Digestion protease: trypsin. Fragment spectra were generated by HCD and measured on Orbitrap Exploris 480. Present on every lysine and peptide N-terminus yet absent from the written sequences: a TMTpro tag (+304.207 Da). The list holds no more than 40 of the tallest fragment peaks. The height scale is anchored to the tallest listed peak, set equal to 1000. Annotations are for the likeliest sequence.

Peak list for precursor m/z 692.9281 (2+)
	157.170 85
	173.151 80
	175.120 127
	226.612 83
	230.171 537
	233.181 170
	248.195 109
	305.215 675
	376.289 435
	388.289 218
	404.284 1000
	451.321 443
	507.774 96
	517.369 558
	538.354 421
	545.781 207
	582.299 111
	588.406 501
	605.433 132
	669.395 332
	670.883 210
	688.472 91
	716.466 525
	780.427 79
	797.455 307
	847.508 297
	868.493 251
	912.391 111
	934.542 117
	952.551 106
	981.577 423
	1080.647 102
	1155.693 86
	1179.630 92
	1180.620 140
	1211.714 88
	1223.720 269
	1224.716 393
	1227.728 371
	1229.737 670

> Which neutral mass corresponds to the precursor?
1383.842 Da, where the mass equals 2 times (m/z − 1.00728).

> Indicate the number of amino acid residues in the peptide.
Its length is 7 residues.

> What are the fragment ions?
451.321	y1 +K
538.354	y2 +S
669.395	y3 +M
797.455	y4 +Q
868.493	y5 +A
981.577	y6 +L
404.284	b1 +V
517.369	b2 +L
588.406	b3 +A
716.466	b4 +Q
847.508	b5 +M
934.542	b6 +S
780.427	y4-NH3
376.289	a1
688.472	a4
305.215	tag ion

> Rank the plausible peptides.
- VLAQMSK 0.99

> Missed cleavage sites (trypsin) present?
Zero missed sites.

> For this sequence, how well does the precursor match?
Using the theoretical m/z of 692.9275, one obtains an error of +0.8 ppm.

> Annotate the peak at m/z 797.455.
For m/z 797.455, the assignment is y4: the last 4 residues (QMSK), charge 1+.

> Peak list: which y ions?
y1, y2, y3, y4, y5 and y6.